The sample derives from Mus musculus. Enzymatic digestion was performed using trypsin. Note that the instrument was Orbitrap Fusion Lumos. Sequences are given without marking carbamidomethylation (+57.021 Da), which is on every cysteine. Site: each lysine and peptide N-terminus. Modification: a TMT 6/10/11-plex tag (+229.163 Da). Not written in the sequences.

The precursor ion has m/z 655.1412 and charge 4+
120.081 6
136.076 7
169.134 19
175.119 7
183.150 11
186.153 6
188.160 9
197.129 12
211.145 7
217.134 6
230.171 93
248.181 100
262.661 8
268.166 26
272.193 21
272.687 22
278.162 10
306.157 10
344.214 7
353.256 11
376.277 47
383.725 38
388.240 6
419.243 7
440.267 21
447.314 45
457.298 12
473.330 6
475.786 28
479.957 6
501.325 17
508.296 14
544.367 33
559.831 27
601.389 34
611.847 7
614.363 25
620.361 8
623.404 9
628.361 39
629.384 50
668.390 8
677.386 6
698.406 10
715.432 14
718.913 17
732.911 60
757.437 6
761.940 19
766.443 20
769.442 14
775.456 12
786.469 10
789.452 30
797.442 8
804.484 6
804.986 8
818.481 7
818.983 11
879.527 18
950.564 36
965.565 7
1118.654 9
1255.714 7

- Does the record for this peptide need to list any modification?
  Modifications to report: none.

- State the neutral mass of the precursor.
  2616.536 Da, calculated as (m/z − 1.00728) × 4.

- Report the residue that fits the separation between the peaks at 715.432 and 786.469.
  The gap amounts to 71.037; the matching residue is alanine (A) at residue mass 71.037.

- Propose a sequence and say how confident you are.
  TGLQHLAPAHPLGLPVANGPAK [very high]

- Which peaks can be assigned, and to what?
  230.171 (intact tag), 629.384 (b4), 376.277 (y1), 447.314 (y2), 628.361 (b10(2+)), 383.725 (b5(2+)), 950.564 (b7), 601.389 (y4), 544.367 (y3), 475.786 (b7(2+)), 559.831 (b9(2+)), 268.166 (PLG internal), 272.687 (y3(2+)), 440.267 (b6(2+)), 766.443 (b5), 761.940 (b13(2+)), 169.134 (PV-CO internal), 879.527 (b6), 501.325 (b3), 769.442 (y6-NH3), 715.432 (y5), 508.296 (b13(3+)), 197.129 (PV internal), 183.150 (PL-CO internal), 818.983 (b14(2+)+i), 698.406 (y5-NH3), 786.469 (y6), 306.157 (PAH internal), 1118.654 (b9), 965.565 (y8-NH3), 211.145 (PL internal), 1255.714 (b10), 419.243 (b10(3+)), 818.481 (b14(2+)), 473.330 (a3), 388.240 (b2)

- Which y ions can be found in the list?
  y1, y2, y3, y4, y5 and y6.

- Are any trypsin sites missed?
  No missed cleavages.

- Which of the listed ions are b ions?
  b2, b3, b4, b5, b6, b7, b9, b10, b13 and b14.

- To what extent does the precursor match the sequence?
  Theory gives m/z 655.1390; the error is then +3.3 ppm.